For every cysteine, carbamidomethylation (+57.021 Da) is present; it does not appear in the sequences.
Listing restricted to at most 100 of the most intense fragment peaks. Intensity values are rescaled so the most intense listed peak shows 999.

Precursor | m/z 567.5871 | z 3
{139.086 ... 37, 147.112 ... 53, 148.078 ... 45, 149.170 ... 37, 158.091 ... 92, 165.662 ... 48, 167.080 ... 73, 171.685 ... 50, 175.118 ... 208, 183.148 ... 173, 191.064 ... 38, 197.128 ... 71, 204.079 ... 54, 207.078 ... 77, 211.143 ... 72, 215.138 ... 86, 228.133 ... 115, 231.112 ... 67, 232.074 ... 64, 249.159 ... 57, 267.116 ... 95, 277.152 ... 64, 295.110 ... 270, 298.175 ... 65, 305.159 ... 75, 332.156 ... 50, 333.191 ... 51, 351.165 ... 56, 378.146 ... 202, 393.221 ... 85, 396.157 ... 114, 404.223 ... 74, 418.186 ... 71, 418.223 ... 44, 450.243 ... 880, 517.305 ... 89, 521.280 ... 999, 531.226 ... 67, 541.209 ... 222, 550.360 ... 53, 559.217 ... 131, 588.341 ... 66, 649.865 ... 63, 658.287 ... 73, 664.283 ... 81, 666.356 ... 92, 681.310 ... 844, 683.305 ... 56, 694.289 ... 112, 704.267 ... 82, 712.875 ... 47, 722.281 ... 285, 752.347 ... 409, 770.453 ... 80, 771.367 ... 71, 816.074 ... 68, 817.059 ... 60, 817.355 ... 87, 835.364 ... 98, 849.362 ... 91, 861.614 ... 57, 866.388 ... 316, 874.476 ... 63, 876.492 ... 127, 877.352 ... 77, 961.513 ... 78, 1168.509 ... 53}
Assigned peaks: 175.118: y_1 +R, 393.221: y_3 +AF, 450.243: y_4 +G, 521.280: y_5 +A, 681.310: y_6 +C, 752.347: y_7 +A, 866.388: y_8 +N, 295.110: b_2 +M(ox)F, 396.157: b_3 +T, 559.217: b_4 +Y, 722.281: b_5 +Y, 835.364: b_6 +L, 158.091: y_1-NH3, 305.159: y_2-NH3, 664.283: y_6-NH3, 849.362: y_8-NH3, 231.112: b_2-CH4SO, 332.156: b_3-CH4SO, 378.146: b_3-H2O, 541.209: b_4-H2O, 658.287: b_5-CH4SO, 704.267: b_5-H2O, 771.367: b_6-CH4SO, 817.355: b_6-H2O, 267.116: a_2, 531.226: a_4, 694.289: a_5, 204.079: int. AC-CO, 228.133: int. LN, 232.074: int. AC, 249.159: int. YL-CO, 277.152: int. YL
Ranking:
* M(ox)FTYYLNACAGAFR - 0.99
Modified residues: oxidation on M1 | Elemental formula: C77H109N19O21S2 | Calculated monoisotopic mass: 1699.7487 Da | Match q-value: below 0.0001

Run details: Enzymatic digestion was performed using trypsin. Measured on Orbitrap Fusion Lumos (HCD).